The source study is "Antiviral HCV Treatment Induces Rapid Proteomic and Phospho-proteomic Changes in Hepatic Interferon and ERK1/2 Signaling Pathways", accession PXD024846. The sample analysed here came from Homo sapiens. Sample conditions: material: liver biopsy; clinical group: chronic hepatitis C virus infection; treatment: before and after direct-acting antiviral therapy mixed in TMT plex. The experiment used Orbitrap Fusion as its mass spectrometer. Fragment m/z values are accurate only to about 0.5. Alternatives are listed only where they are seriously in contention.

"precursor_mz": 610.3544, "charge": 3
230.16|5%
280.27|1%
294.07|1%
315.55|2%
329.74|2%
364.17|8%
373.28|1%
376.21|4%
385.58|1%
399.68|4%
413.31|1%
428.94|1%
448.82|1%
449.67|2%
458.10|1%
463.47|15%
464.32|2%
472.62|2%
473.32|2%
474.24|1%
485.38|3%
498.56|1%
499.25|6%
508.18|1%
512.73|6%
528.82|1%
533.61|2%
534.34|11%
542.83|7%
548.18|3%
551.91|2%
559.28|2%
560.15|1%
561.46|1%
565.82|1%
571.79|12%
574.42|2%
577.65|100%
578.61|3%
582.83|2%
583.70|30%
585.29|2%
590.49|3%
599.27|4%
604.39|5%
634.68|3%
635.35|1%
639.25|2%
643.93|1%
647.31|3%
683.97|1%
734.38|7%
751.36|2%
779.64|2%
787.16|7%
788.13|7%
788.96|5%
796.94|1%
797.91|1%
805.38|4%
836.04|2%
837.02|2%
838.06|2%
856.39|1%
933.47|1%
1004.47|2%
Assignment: (+229.16)-K(+229.16)AS(+79.97)AQASLASK(+229.16) (0.99)
Chemical formula: C68[13C]12H141N17[15N]3O25P
Calculated monoisotopic mass: 1828.0428 Da
Precursor mass error: -0.8 ppm
Source protein: Pericentriolar material 1 protein (PCM1, Q15154)
Position in protein: 1281-1291
Organism: Homo sapiens
Precursor neutral mass: 1828.041 Da
Matched peaks:
m/z 577.65: p-H3PO4 3+
m/z 583.70: b7-NH3 2+
m/z 463.47: y2
m/z 534.34: y3
m/z 364.17: b3-H3PO4 2+
m/z 542.83: b7-H3PO4 2+
m/z 734.38: y5
m/z 499.25: b6-H3PO4 2+
m/z 512.73: b5 2+
m/z 604.39: p-H2O 3+
m/z 805.38: y6
m/z 399.68: b4-H3PO4 2+
m/z 599.27: b8-H3PO4 2+
m/z 376.21: y1
m/z 647.31: y4
m/z 548.18: b6 2+
m/z 634.68: b9-H3PO4 2+
m/z 1004.47: y8
m/z 329.74: b2 2+
m/z 582.83: b7-H2O 2+
m/z 464.32: y2 isotope